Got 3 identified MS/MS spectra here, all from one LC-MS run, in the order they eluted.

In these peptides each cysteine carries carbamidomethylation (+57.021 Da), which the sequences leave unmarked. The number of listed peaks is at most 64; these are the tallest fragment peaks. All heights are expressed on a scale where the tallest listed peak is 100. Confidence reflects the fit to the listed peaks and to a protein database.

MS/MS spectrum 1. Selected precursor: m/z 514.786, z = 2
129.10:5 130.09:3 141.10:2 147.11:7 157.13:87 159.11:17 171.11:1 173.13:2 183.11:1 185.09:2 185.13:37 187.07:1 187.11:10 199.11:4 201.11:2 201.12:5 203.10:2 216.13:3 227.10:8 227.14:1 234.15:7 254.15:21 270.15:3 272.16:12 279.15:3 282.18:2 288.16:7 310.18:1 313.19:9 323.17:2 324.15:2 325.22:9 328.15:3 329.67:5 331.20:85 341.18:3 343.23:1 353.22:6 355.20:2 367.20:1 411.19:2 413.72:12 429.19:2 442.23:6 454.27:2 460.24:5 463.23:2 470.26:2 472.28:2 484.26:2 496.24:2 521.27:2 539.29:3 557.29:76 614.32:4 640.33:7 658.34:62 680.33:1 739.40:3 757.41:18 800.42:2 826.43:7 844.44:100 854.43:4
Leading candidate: ALSVTPEPSK, probability 0.99
Order taken from the database: A1-L2
Explained peaks:
129.10 5 y1-H2O
130.09 3 y1-NH3
141.10 2 ?
147.11 7 y1
157.13 87 a2
159.11 17 internal-SV-CO
171.11 1 internal-TP-CO
173.13 2 internal-LS-CO
183.11 1 internal-LS-H2O
185.09 2 internal-PS
185.13 37 b2
187.07 1 ?
187.11 10 internal-SV
199.11 4 internal-TP
201.11 2 ?
201.12 5 internal-LS
203.10 2 ?
216.13 3 y2-H2O
227.10 8 internal-PE
227.14 1 ?
234.15 7 y2
254.15 21 b3-H2O
270.15 3 y5-H2O^2
272.16 12 b3
279.15 3 y5^2
282.18 2 ?
288.16 7 internal-SVT
310.18 1 ?
313.19 9 y3-H2O
323.17 2 ?
324.15 2 internal-PEP
325.22 9 ?
328.15 3 internal-TPE
329.67 5 y6^2
331.20 85 y3
341.18 3 ?
343.23 1 ?
353.22 6 b4-H2O
355.20 2 ?
367.20 1 ?
411.19 2 internal-PEPS
413.72 12 y8-H2O^2
429.19 2 ?
442.23 6 y4-H2O
454.27 2 b5-H2O
460.24 5 y4
463.23 2 ?
470.26 2 y9-H2O^2
472.28 2 b5
484.26 2 ?
496.24 2 ?
521.27 2 ?
539.29 3 y5-H2O
557.29 76 y5
614.32 4 ?
640.33 7 y6-H2O
658.34 62 y6
680.33 1 ?
739.40 3 y7-H2O
757.41 18 y7
800.42 2 ?
826.43 7 y8-H2O
844.44 100 y8
854.43 4 ?

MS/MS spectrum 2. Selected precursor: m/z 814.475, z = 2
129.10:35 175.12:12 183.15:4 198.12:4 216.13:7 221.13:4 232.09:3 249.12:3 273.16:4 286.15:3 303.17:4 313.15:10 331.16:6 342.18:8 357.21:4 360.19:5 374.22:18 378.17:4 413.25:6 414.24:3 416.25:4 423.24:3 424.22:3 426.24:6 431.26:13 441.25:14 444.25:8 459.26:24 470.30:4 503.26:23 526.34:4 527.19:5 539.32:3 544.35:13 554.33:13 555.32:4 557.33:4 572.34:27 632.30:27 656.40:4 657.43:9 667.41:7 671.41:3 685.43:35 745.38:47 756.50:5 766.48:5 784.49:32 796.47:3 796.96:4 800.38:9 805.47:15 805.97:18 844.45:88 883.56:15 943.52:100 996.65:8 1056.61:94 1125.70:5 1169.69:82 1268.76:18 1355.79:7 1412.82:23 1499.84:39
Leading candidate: KSGSVLLVVLEEAQR, probability 0.99
Order taken from the database: none
Explained peaks:
129.10 35 ?
175.12 12 y1
183.15 4 ?
198.12 4 b2-H2O
216.13 7 b2
221.13 4 ?
232.09 3 internal-SGS
249.12 3 ?
273.16 4 b3
286.15 3 y2-NH3
303.17 4 y2
313.15 10 ?
331.16 6 internal-SGSV
342.18 8 b4-H2O
357.21 4 internal-GSVL
360.19 5 b4
374.22 18 y3
378.17 4 ?
413.25 6 ?
414.24 3 ?
416.25 4 ?
423.24 3 ?
424.22 3 ?
426.24 6 ?
431.26 13 a5
441.25 14 b5-H2O
444.25 8 ?
459.26 24 b5
470.30 4 ?
503.26 23 y4
526.34 4 ?
527.19 5 ?
539.32 3 ?
544.35 13 a6
554.33 13 b6-H2O
555.32 4 ?
557.33 4 ?
572.34 27 b6
632.30 27 y5
656.40 4 ?
657.43 9 a7
667.41 7 b7-H2O
671.41 3 ?
685.43 35 b7
745.38 47 y6
756.50 5 a8
766.48 5 b8-H2O
784.49 32 b8
796.47 3 ?
796.96 4 ?
800.38 9 ?
805.47 15 precursor-H2O^2
805.97 18 precursor-H2O^2 isotope
844.45 88 y7
883.56 15 b9
943.52 100 y8
996.65 8 b10
1056.61 94 y9
1125.70 5 ?
1169.69 82 y10
1268.76 18 y11
1355.79 7 y12
1412.82 23 y13
1499.84 39 y14

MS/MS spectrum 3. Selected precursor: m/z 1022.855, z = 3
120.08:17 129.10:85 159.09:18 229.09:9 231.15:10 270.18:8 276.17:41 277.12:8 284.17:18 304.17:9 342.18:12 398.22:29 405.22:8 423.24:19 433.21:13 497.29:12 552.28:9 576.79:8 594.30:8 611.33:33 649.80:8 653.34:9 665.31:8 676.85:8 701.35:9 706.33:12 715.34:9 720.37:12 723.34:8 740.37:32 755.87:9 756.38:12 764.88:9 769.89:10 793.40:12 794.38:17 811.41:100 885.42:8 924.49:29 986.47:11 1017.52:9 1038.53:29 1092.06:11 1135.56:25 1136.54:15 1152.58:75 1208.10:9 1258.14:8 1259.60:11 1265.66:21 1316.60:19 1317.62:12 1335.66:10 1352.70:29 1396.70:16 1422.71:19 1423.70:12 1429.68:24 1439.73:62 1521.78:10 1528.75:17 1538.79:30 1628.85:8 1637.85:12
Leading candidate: FKFETTMTSWGLVVSSINNIAENVNHK, probability 0.99
Order taken from the database: F1-K2, T6-M7, S9-G11, H26-K27
Explained peaks:
120.08 17 imm F
129.10 85 y1-H2O
159.09 18 imm W
229.09 9 internal-NN
231.15 10 ?
270.18 8 internal-GLV
276.17 41 b2
277.12 8 internal-FE
284.17 18 y2
304.17 9 ?
342.18 12 internal-INN
398.22 29 y3
405.22 8 b3-H2O
423.24 19 b3
433.21 13 ?
497.29 12 y4
552.28 9 b4
576.79 8 y10^2
594.30 8 y5-NH3
611.33 33 y5
649.80 8 b11-H2O^2
653.34 9 b5
665.31 8 ?
676.85 8 y12^2
701.35 9 ?
706.33 12 b12-H2O^2
715.34 9 b12^2
720.37 12 y13^2
723.34 8 y6-NH3
740.37 32 y6
755.87 9 b13-H2O^2
756.38 12 b13-H2O^2 isotope
764.88 9 b13^2
769.89 10 y14^2
793.40 12 y7-H2O
794.38 17 y7-NH3
811.41 100 y7
885.42 8 b7
924.49 29 y8
986.47 11 b8
1017.52 9 ?
1038.53 29 y9
1092.06 11 ?
1135.56 25 y10-NH3
1136.54 15 ?
1152.58 75 y10
1208.10 9 ?
1258.14 8 y23^2
1259.60 11 ?
1265.66 21 y11
1316.60 19 b11
1317.62 12 ?
1335.66 10 y12-NH3
1352.70 29 y12
1396.70 16 ?
1422.71 19 y13-NH3
1423.70 12 ?
1429.68 24 b12
1439.73 62 y13
1521.78 10 y14-NH3
1528.75 17 b13
1538.79 30 y14
1628.85 8 ?
1637.85 12 y15

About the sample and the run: The sample derives from Homo sapiens. Frag. method: HCD.